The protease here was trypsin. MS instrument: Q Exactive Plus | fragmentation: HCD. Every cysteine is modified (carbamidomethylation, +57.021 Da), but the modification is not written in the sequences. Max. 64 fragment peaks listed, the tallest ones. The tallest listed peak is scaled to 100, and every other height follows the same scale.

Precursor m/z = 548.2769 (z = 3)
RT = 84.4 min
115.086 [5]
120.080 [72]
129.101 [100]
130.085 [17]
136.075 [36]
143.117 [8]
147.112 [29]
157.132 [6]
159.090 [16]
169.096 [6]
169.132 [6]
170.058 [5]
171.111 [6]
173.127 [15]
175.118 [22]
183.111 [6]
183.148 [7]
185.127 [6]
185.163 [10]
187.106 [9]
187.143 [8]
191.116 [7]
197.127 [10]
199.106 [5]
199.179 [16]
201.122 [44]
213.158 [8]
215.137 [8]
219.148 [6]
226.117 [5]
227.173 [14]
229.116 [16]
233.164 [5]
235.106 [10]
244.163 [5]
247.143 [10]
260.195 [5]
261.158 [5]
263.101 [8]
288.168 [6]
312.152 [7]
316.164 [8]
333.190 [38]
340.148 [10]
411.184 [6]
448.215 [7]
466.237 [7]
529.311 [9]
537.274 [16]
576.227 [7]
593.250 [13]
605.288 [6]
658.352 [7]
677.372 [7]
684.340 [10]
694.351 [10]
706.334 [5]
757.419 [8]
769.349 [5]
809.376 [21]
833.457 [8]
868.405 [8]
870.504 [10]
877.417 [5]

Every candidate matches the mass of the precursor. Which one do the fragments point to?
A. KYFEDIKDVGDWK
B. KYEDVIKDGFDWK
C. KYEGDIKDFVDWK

Candidate C: KYEGDIKDFVDWK.

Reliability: high
Interpreted peaks:
y1	147.11
y2	333.19
y3	448.22
y5	694.35
y6	809.38
b5	593.25
b6	706.33
y1-H2O	129.10
y1-NH3	130.09
y2-NH3	316.16
b5-NH3	576.23
Imm-F	120.08
Imm-Y	136.08
Imm-W	159.09